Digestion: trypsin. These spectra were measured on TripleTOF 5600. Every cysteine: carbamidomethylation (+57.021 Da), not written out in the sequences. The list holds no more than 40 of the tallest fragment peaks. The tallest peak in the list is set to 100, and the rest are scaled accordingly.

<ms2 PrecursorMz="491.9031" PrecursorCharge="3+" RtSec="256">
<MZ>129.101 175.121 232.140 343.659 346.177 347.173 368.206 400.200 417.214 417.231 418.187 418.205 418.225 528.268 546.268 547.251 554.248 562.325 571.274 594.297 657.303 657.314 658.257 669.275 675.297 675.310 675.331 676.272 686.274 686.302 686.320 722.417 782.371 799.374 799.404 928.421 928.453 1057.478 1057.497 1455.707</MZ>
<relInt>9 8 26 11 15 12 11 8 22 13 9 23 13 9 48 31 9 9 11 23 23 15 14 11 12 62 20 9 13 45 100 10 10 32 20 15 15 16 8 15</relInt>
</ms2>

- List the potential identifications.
  KQAENDLEEANGR
Chance of being right: 99%

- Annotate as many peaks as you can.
  y1 175.121, y2 232.140, y3 346.177, y4 417.214, y5 546.268, y6 675.310, b5 571.274, b6 686.302, b6++ 343.659, b7 799.404, b7++ 400.200, b8 928.421, b9 1057.478, y6-H2O 657.303, b5-NH3 554.248, b6-NH3 669.275, b7-NH3 782.371

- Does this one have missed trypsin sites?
  n = 1; after K1.

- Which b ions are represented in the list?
  b5, b6, b7, b8 and b9.

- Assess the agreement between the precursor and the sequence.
  m/z calculated: 491.9025. Resulting error: +1.3 ppm.

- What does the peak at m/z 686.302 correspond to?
  Peak m/z 686.302 -> b6: the first 6 residues (KQAEND), charge 1+.